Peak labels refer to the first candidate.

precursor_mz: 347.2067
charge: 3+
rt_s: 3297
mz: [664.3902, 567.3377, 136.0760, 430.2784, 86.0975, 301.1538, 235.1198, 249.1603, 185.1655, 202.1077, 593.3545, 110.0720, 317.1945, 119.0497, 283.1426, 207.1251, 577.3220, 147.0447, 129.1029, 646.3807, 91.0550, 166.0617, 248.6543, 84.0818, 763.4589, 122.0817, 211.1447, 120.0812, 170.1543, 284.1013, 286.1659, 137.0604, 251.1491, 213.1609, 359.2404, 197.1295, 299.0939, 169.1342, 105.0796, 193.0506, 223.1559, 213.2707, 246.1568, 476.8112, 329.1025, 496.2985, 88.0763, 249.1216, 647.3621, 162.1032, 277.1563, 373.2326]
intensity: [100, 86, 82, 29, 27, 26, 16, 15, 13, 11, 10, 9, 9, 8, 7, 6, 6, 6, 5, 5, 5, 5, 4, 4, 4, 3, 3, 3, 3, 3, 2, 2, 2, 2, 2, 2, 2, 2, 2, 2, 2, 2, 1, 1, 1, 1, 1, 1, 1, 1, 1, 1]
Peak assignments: 86.0975 Imm-L/I; 110.0720 Imm-H; 136.0760 Imm-Y; 169.1342 internal VP-CO; 185.1655 internal IV-CO; 197.1295 internal VP; 207.1251 internal PH-CO; 213.1609 internal IV; 223.1559 internal HL-CO; 235.1198 internal PH; 246.1568 y2; 249.1603 a2; 251.1491 internal HL; 277.1563 b2; 317.1945 y3; 430.2784 y4; 567.3377 y5; 647.3621 y6-NH3; 664.3902 y6; 763.4589 y7
Hits:
  YIVPHLARA (99%)
Modifications: none | Molecular formula: C49H78N14O11 | Calculated mass: 1038.5974 Da | Mass error: +0.8 ppm | Explained intensity: 75% | Backbone bonds with an ion: 6 of 8 | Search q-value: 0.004 | Source protein: BTB/POZ domain-containing protein 3 (BTBD3, Q9Y2F9) | Protein positions: 203-211 | Taxon: Homo sapiens | Precursor neutral mass: 1038.598 Da

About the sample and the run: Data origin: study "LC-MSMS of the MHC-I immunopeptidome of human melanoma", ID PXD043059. The sample was sourced from Homo sapiens. Sample details: extract: MHC class I immunoprecipitated peptides. The samples were not digested with a protease. Acquisition was done on orbitrap.